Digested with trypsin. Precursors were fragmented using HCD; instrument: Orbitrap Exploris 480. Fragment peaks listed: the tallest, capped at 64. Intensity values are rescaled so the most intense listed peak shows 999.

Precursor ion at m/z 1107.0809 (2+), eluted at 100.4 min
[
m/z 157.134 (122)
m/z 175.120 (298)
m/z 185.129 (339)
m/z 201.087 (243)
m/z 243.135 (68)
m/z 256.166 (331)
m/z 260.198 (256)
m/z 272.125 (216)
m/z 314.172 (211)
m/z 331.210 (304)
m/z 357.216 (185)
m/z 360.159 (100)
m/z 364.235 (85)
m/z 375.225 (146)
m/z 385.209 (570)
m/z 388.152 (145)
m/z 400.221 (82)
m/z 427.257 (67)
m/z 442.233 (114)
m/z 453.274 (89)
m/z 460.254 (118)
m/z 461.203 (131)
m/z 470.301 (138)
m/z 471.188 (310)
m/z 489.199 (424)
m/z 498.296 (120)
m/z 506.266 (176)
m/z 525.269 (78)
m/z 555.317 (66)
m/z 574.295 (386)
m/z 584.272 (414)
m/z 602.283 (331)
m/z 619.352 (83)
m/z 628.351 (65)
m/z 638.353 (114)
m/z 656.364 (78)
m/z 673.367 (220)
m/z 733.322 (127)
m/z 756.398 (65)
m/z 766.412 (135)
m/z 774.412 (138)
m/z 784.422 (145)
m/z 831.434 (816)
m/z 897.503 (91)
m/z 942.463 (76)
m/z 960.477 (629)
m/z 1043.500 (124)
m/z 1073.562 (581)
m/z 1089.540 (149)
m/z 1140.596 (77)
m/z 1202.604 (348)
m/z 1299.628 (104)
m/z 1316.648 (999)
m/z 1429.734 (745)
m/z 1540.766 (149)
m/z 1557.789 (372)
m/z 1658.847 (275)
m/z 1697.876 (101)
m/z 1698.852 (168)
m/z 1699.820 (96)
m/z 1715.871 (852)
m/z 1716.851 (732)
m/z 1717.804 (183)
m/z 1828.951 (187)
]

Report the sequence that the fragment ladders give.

In neutral form, the 2+ precursor at m/z 1107.0809 has a mass of 2212.147 Da.

Reading from the C-terminal end, the y series starts at water plus a proton (19.018):
y1 175.120: +156.102 = R
y 331.210: +156.090 = a gap consistent with R, or G + V
y 460.254: +129.044 = E
y 574.295: +114.041 = N
y 673.367: +99.072 = V
y 774.412: +101.045 = T
y 831.434: +57.022 = G
y 960.477: +129.043 = E
y 1073.562: +113.085 = L/I
y 1202.604: +129.042 = E
y 1316.648: +114.044 = N
y 1429.734: +113.086 = L/I
y 1557.789: +128.055 = Q
y 1658.847: +101.058 = T
y 1715.871: +57.024 = G
y 1828.951: +113.080 = L/I
Delta (MH+ - last y): 384.20 = an unresolved gap

Starting from a proton (1.007), the b series reads from the N-terminus:
b2 185.129: +184.122 = a gap consistent with A + L/I
b3 256.166: +71.037 = A
b4 385.209: +129.043 = E
b5 498.296: +113.087 = L/I
b6 555.317: +57.021 = G
b7 656.364: +101.047 = T
b8 784.422: +128.058 = Q
b9 897.503: +113.081 = L/I
b11 1140.596: +243.093 = a gap consistent with D + Q, or E + N, or G + W

Combined: (184.122 Da)AELGTQLNELEGTVNE(156.090 Da)R. These steps give only the mass of each gap. I and L are not distinguished.

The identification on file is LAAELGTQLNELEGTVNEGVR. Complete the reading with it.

184.122: LA, 184.121 by calculation
156.090: GV, 156.090 by calculation
Peptide mass: 2212.134 Da (calculated).

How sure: 99%
What each peak is:
ion	m/z
a2	157.13
y1	175.12
b2	185.13
internal AE	201.09
internal EL	243.14
b3	256.17
internal AAE	272.13
internal AEL	314.17
y3	331.21
a4	357.22
b4	385.21
internal LGTQ	400.22
y4	460.25
a5	470.30
b5	498.30
b6	555.32
y5	574.30
b7-H2O	638.35
b7	656.36
y6	673.37
y7-H2O	756.40
b8-H2O	766.41
y7	774.41
b8	784.42
y8	831.43
b9	897.50
y9-H2O	942.46
y9	960.48
y10	1073.56
b11	1140.60
y11	1202.60
y12-NH3	1299.63
y12	1316.65
y13	1429.73
y14	1557.79
y15	1658.85
y16	1715.87
y17	1828.95